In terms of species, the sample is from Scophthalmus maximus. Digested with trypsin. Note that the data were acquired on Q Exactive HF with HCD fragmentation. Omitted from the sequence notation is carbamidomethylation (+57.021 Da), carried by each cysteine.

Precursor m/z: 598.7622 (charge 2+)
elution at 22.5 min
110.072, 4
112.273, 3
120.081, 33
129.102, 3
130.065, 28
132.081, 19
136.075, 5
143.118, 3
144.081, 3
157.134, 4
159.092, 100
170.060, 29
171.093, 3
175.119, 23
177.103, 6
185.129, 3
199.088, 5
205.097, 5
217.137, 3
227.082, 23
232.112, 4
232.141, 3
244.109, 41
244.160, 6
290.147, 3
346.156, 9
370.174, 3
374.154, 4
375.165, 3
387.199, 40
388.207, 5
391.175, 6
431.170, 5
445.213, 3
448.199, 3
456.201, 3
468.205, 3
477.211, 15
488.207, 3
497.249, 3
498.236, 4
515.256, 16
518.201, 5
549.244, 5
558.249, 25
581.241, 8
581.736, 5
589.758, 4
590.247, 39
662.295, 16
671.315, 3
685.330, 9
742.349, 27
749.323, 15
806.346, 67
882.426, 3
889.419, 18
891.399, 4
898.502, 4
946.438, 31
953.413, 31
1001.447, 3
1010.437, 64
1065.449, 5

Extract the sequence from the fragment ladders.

Precursor: m/z 598.7622; charge: 2+; neutral mass: 1195.510 Da.

For the y series, read from the C-terminus and start from water plus a proton (19.018):
y1 175.119: +156.101 = R
y2 290.147: +115.028 = D
y3 387.199: +97.052 = P
y4 515.256: +128.057 = Q
y5 662.295: +147.039 = M(+15.99)
y6 749.323: +87.028 = S
y7 806.346: +57.023 = G
y8 953.413: +147.067 = F
y9 1010.437: +57.024 = G
The whole peptide (MH+) lies 186.08 above the last y ion, matching W

The b-ion series, read from the N-terminus, with a start of 1.007 (one proton):
b2 244.109: +243.102 = possibly D + Q, or E + N, or G + W
b3 391.175: +147.066 = F
b4 448.199: +57.024 = G

The assignment is WGFGSM[Oxidation]QPDR, and calculation gives its mass as 1195.508 Da.

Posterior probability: 0.99
Peak labels:
| m/z | ion |
|---|---|
| 120.081 | imm F |
| 159.092 | imm W |
| 175.119 | y1 |
| 177.103 | internal GF-CO |
| 205.097 | internal GF |
| 244.109 | b2 |
| 290.147 | y2 |
| 370.174 | y3-NH3 |
| 375.165 | y6^2 |
| 387.199 | y3 |
| 391.175 | b3 |
| 445.213 | y8-CH4SO^2 |
| 448.199 | b4 |
| 468.205 | y8-H2O^2 |
| 477.211 | y8^2 |
| 497.249 | y4-H2O |
| 498.236 | y4-NH3 |
| 515.256 | y4 |
| 589.758 | parent-H2O^2 |
| 590.247 | parent-NH3^2 |
| 662.295 | y5 |
| 685.330 | y6-CH4SO |
| 742.349 | y7-CH4SO |
| 749.323 | y6 |
| 806.346 | y7 |
| 889.419 | y8-CH4SO |
| 946.438 | y9-CH4SO |
| 953.413 | y8 |
| 1010.437 | y9 |